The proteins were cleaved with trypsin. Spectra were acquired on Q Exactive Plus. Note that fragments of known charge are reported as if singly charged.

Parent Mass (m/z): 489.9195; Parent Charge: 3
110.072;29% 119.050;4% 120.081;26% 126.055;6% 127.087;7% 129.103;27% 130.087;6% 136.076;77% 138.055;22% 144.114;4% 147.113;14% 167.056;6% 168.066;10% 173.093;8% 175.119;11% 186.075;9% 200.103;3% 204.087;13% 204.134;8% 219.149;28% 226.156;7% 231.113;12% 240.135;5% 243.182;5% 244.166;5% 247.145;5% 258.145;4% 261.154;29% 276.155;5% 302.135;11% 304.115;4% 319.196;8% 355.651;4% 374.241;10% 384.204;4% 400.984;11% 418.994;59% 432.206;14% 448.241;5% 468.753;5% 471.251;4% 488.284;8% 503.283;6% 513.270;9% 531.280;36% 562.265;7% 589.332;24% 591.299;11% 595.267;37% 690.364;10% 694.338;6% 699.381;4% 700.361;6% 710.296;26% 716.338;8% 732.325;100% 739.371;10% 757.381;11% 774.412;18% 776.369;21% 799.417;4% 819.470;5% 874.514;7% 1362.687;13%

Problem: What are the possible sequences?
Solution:
#1 KSSEVYGQTNIGGK, 99%

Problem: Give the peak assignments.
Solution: 129.103 -> y1-H2O | 130.087 -> y1-NH3 | 136.076 -> imm Y | 147.113 -> y1 | 204.134 -> y2 | 261.154 -> y3 | 304.115 -> internal SSE | 374.241 -> y4 | 432.206 -> b4 | 488.284 -> y5 | 503.283 -> a5 | 513.270 -> b5-H2O | 531.280 -> b5 | 589.332 -> y6 | 694.338 -> b6 | 699.381 -> y7-H2O | 700.361 -> y7-NH3 | 757.381 -> y8-NH3 | 774.412 -> y8

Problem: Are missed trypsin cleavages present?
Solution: Missed cleavage count: 1; located after K1.

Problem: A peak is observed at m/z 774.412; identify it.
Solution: m/z 774.412 is identified as y8, representing the last 8 residues (GQTNIGGK), charge 1+.

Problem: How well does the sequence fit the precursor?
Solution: The mass error is +0.1 ppm, as the calculated m/z is 489.9195.